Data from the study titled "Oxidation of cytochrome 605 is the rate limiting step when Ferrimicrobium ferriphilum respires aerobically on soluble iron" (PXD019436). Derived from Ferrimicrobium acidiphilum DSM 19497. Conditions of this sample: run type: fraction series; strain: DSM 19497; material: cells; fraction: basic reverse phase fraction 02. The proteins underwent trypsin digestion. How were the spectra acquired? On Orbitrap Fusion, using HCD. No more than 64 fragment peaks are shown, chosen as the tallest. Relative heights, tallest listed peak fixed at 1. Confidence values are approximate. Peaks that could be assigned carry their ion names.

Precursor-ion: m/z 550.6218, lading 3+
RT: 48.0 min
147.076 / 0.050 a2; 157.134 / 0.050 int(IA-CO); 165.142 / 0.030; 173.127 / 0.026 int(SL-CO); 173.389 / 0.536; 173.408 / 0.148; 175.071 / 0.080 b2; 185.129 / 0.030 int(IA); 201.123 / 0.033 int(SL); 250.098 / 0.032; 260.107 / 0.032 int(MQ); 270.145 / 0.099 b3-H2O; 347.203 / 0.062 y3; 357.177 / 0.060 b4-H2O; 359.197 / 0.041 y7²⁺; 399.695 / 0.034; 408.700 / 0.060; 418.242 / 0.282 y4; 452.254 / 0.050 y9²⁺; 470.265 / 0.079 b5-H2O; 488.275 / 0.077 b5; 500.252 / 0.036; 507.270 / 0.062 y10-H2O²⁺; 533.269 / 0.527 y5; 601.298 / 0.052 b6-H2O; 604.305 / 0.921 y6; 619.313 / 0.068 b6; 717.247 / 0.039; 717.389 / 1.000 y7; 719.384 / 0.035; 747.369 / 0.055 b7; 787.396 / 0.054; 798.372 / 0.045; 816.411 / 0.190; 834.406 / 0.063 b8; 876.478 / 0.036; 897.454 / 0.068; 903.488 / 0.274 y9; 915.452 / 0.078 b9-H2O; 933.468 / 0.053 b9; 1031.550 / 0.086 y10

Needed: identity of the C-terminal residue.
The residue is arginine (R).

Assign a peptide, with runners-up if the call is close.
SSLSLMQSVIADATAR
Confidence in the match: confident, 99%

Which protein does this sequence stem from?
Pseudomonalisin (pcp4, A0A0D8FTV2), residues 263 to 278.

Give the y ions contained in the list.
y3, y4, y5, y6, y7, y9 and y10.

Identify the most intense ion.
The ion y7 gives the peak at m/z 717.389; it corresponds to the last 7 residues (IADATAR), charge 1+.